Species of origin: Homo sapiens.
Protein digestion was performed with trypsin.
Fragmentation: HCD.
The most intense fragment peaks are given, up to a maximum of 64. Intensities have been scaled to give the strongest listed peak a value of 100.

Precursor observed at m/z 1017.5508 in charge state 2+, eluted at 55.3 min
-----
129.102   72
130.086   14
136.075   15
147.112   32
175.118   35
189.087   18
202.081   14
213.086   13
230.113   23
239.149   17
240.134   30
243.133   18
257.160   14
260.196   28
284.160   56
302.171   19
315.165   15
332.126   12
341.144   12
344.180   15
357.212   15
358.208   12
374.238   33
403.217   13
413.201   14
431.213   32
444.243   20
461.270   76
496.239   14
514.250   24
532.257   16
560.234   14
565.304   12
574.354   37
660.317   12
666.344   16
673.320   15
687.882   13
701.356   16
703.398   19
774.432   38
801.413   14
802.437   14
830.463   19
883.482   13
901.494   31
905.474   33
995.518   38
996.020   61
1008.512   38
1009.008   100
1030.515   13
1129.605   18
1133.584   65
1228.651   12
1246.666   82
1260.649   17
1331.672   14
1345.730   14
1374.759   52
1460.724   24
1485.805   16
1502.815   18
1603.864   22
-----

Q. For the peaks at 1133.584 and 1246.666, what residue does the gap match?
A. It works out to 113.082, which fits leucine or isoleucine (L/I) (residue mass 113.084).

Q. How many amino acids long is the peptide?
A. Residues: 18.

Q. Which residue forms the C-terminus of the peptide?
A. Lysine, symbol K.

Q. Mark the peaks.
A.
1246.67 y(11)
461.27 y(4)
129.10 y(1)-H2O
1133.58 y(10)
284.16 b(3)-H2O
1374.76 y(12)
774.43 y(7)
574.35 y(5)
374.24 y(3)
905.47 y(8)
147.11 y(1)
431.21 b(4)
901.49 b(8)
260.20 y(2)
514.25 b(5)-H2O
1460.72 b(13)
230.11 int TQ
1603.86 y(14)
444.24 y(4)-NH3
302.17 b(3)
703.40 y(6)
189.09 b(2)
243.13 int LE
1129.61 b(10)
1502.82 y(13)
1260.65 b(11)
666.34 b(12)^2
1485.81 y(13)-NH3
532.26 b(5)
357.21 y(3)-NH3
315.17 int ISN
344.18 int LET
802.44 y(14)^2
1331.67 b(12)
257.16 int QK
202.08 int SN
413.20 b(4)-H2O
130.09 y(1)-NH3
883.48 b(8)-H2O
403.22 a(4)
687.88 y(12)^2
332.13 int MAE
358.21 int TQK
565.30 b(10)^2
1228.65 y(11)-H2O
660.32 b(6)

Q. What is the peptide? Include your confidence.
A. TSLETQKLDLMAEISNLK [0.99]

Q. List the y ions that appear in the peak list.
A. y1, y2, y3, y4, y5, y6, y7, y8, y10, y11, y12, y13 and y14.